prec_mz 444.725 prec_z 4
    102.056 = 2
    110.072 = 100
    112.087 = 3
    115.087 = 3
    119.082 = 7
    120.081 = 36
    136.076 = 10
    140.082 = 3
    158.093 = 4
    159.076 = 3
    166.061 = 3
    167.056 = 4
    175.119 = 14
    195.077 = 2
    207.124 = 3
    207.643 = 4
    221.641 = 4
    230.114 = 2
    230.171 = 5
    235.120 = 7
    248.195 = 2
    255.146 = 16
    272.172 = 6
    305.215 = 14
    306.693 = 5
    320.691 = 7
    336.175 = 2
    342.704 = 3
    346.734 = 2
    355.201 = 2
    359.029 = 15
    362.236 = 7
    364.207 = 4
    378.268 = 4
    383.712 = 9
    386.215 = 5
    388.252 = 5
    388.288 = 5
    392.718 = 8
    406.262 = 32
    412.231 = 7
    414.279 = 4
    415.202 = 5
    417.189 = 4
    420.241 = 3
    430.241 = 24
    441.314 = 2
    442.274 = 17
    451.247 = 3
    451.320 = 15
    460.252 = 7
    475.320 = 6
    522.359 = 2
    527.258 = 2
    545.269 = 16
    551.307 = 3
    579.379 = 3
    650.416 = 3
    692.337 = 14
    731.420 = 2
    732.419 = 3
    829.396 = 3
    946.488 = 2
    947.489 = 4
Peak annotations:
y1: 175.119
y2: 272.172
y4: 430.241
y5: 545.269
y6: 692.337
y7: 829.396
y7(2+): 415.202
b1: 406.262
b3(2+): 320.691
b4(2+): 364.207
b5(2+): 392.718
b6: 947.489
y1-NH3: 158.093
y2-NH3: 255.146
y4-H2O: 412.231
y5-H2O: 527.258
b4-H2O(2+): 355.201
b5-H2O(2+): 383.712
a1: 378.268
a2: 475.320
internal GT: 159.076
internal PH-CO: 207.124
internal PH: 235.120
imm. H: 110.072
imm. R-NH3: 112.087
imm. F: 120.081
imm. Y: 136.076
whole tag: 305.215
Proposed sequence: (+304.21)-TPHSGYHFDGTPR - near certain
Modified residues: a TMTpro tag on the N-terminus
Chemical formula: C73[13C]7H115N21[15N]2O23
Calculated mass: 1774.8712 Da
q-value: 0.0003
Measured neutral mass: 1774.871 Da

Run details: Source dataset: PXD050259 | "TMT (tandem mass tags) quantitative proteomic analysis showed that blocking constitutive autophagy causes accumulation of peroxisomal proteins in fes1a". The material is from Arabidopsis thaliana. Peptides were generated by digestion with trypsin. Fragmentation was carried out by HCD, with Q Exactive HF as the instrument.